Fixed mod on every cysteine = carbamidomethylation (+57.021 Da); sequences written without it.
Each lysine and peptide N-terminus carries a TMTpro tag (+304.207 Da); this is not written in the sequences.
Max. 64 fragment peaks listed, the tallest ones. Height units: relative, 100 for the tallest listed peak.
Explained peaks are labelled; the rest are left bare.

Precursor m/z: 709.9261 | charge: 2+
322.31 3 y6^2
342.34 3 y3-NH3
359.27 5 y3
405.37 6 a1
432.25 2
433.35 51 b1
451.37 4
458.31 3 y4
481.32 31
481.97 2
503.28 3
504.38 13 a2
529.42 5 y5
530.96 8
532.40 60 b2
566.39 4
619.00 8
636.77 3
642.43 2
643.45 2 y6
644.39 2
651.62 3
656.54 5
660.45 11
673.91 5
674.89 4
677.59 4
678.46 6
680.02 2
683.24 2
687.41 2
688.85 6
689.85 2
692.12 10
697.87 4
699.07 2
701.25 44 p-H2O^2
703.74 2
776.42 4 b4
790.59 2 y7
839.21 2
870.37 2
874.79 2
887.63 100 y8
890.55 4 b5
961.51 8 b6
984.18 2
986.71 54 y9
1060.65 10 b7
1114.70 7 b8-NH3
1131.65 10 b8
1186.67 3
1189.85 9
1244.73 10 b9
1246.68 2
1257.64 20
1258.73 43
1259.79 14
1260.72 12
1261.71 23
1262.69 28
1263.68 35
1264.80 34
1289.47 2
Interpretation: QVPFNAVALR [0.99]
Mods: only the fixed ones
Elemental formula: C59[13C]7H108N16[15N]2O16
Calculated mass: 1417.8366 Da
Precursor error: +0.7 ppm
Explained intensity: 52%
Bond coverage: 9 of 9
Protein: Polynucleotide 5'-hydroxyl-kinase NOL9 (NOL9, Q5SY16)
Location: 549-558

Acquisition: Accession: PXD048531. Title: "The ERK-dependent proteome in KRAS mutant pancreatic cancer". The sample was obtained from Homo sapiens. Experimental condition: material: cultured cells; health: pancreatic ductal adenocarcinoma (KRAS mutant); extract: total peptides (global proteome); multiplexed conditions: SCH772984 1 uM vs vehicle (DMSO), 1 h and 24 h; fraction: 15. Proteins were proteolysed with trypsin. Fragmentation: CID; instrument: Orbitrap Fusion Lumos. Low-resolution MS/MS; allow 0.5 m/z on fragment masses.